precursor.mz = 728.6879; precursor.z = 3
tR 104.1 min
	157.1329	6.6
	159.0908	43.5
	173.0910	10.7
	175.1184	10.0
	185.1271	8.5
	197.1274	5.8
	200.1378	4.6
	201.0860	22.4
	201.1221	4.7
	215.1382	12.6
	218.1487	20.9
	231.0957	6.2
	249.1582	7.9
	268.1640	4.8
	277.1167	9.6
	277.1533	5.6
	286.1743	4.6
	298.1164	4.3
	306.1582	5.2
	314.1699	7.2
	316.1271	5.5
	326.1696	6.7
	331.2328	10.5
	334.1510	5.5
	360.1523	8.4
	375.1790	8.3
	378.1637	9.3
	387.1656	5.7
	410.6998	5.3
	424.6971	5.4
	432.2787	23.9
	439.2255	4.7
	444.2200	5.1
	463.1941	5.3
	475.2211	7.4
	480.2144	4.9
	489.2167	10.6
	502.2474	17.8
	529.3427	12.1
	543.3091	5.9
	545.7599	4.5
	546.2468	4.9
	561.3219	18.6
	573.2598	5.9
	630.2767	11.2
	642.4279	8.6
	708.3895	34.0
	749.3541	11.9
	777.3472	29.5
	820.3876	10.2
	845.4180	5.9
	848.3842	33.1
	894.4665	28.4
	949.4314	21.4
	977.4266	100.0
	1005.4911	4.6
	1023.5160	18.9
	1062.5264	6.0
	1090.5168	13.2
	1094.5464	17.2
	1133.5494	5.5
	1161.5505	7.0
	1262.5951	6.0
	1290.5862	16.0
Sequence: TARDEGFAELAEWFETLAK
Conf.: near certain
PTMs: none
Molecular formula: C99H146N24O32
Precursor mass error: -5.3 ppm
Bonds covered: 15 of 18
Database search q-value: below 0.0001
Protein: Rubrerythrin (rbr, A0A0K2GJA4)
Location: 105-123
Species: Nitrospira moscoviensis
Observed mass: 2183.042 Da
Stretches of unproven order: T1-A2, R3-D4, A18-K19
Matched peaks: 218.15 is y2, 331.23 is y3, 432.28 is y4, 561.32 is y5, 708.39 is y6, 894.47 is y7, 1023.52 is y8, 1094.55 is y9, 173.09 is b2, 444.22 is b4, 573.26 is b5, 630.28 is b6, 777.35 is b7, 848.38 is b8, 424.70 is b8^2, 977.43 is b9, 489.22 is b9^2, 1090.52 is b10, 545.76 is b10^2, 1161.55 is b11, 1290.59 is b12, 200.14 is y2-H2O, 201.12 is y2-NH3, 543.31 is y5-H2O, 439.23 is y7-NH3^2, 1005.49 is y8-H2O, 480.21 is b9-H2O^2, 749.35 is a7, 820.39 is a8, 949.43 is a9, 1133.55 is a11, 1262.60 is a12, 157.13 is int. LA-CO, 185.13 is int. LA, 197.13 is int. TL-H2O, 201.09 is int. AE, 215.14 is int. TL, 231.10 is int. ET, 268.16 is int. TLA-H2O, 277.12 is int. FE, 286.17 is int. TLA, 298.12 is int. EW-H2O, 306.16 is int. WF-CO, 314.17 is int. AEL, 316.13 is int. EW, 334.15 is int. WF, 360.15 is int. FET-H2O, 378.16 is int. FET, 387.17 is int. AEW, 463.19 is int. EWF, 159.09 is Imm-W

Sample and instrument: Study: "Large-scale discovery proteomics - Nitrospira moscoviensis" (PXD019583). Source organism: Nitrospira moscoviensis. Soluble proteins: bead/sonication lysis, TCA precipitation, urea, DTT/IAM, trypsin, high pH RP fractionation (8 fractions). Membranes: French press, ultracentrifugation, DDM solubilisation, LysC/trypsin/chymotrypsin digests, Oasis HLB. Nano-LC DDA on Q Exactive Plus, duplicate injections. Recorded for this sample: run type: fraction series; strain: M-1; genome: NZ_CP011801.1; material: cells; medium: NOB mineral salts medium with nitrite; setting: membrane bioreactor, steady state; extract: soluble protein fraction, high pH reversed-phase fractionated; fraction: high pH fraction 6. Digest: trypsin.